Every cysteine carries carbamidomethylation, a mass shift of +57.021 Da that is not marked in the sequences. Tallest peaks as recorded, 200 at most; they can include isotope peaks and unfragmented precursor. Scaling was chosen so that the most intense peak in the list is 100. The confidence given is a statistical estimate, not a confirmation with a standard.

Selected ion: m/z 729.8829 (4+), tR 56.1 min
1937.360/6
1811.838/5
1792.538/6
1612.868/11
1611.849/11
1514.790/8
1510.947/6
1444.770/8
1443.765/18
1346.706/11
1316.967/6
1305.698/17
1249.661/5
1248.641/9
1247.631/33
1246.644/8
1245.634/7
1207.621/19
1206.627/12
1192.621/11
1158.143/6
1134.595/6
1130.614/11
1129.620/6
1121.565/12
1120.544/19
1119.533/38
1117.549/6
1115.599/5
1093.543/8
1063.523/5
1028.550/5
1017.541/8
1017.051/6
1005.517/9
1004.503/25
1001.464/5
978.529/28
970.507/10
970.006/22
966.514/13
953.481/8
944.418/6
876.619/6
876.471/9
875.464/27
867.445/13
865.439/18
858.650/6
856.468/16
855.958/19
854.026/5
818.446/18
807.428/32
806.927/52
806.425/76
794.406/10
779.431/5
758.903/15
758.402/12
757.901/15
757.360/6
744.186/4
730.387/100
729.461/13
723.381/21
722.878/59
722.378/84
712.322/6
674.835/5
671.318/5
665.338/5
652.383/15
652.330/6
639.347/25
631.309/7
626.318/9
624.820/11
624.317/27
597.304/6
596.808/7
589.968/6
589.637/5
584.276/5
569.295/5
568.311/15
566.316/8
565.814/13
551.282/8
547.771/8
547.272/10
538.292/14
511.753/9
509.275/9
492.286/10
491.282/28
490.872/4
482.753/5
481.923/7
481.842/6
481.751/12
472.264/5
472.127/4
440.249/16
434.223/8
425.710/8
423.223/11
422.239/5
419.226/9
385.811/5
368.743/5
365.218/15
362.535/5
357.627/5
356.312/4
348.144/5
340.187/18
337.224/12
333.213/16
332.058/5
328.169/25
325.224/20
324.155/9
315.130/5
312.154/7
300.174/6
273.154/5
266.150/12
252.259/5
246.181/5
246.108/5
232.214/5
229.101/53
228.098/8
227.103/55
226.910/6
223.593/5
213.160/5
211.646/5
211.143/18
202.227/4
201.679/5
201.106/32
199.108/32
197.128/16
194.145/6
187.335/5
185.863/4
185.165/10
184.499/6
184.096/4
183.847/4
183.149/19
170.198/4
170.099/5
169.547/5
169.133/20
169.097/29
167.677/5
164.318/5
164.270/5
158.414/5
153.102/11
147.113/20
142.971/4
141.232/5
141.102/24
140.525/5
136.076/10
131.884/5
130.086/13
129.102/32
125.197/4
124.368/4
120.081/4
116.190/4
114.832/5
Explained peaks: 147.113 y1 +K | 246.181 y2 +V | 333.213 y3 +S | 491.282 y5 +SA | 818.446 y8 +PMV | 875.464 y9 +G | 1004.503 y10 +E | 1119.533 y11 +D | 1247.631 y12 +K | 624.317 y12^2 | 1346.706 y13 +V | 1443.765 y14 +P | 722.378 y14^2 | 481.923 y14^3 | 1514.790 y15 +A | 757.901 y15^2 | 1611.849 y16 +P | 806.425 y16^2 | 855.958 y17^2 +V | 970.006 y19^2 +PM | 794.406 y23^3 | 211.143 b2 +IP | 340.187 b3 +E | 779.431 b7 | 978.529 b9 +QA | 538.292 b10^2 +P | 1206.627 b11 +M | 1305.698 b12 +V | 129.102 y1-H2O | 130.086 y1-NH3 | 665.338 y13-NH3^2 | 419.226 b4-H2O | 183.149 a2 | 141.102 int. AP-CO | 169.097 int. AP | 169.133 int. PV-CO | 197.128 int. PV | 199.108 int. PE-CO | 201.106 int. PM-CO | 227.103 int. PE | 228.098 int. SAS-H2O | 229.101 int. PM | 246.108 int. SAS | 266.150 int. PAP | 315.130 int. N[Deamidated]QA | 324.155 int. PEP | 325.224 int. PVK | 328.169 int. PMV | 365.218 int. VPAP | 423.223 int. PEPV | 440.249 int. PVKN[Deamidated] | 568.311 int. PVKN[Deamidated]Q | 569.295 int. PVKDE | 626.318 int. PVKDEG | 639.347 int. PVKN[Deamidated]QA | 170.099 int. AP isotope | 492.286 y5 isotope | 624.820 y12^2 isotope | 722.878 y14^2 isotope | 723.381 y14^2 2nd isotope | 758.402 y15^2 isotope | 758.903 y15^2 2nd isotope | 806.927 y16^2 isotope | 807.428 y16^2 2nd isotope | 876.471 y9 isotope | 970.507 y19^2 isotope | 1120.544 y11 isotope | 1248.641 y12 isotope | 1444.770 y14 isotope
Possible peptides:
1) IPEPVKN[Deamidated]QAPMVPAPVKDEGPMVSASVK (leaning, 65%)
2) IPEPVKNQ[Deamidated]APMVPAPVKDEGPMVSASVK (doubtful, 35%)
These differ only in where the modification sits.
Species: Homo sapiens
Measured neutral mass: 2915.502 Da

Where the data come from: The sample comes from Homo sapiens. Experimental condition: clinical group: histologically normal; time: adult; material: frontal cortex; extract: basic reversed-phase peptide fractionation; method: basic reversed-phase fractionation, LTQ Orbitrap Elite; fraction: 06. The digesting enzyme was trypsin. Fragmented by HCD.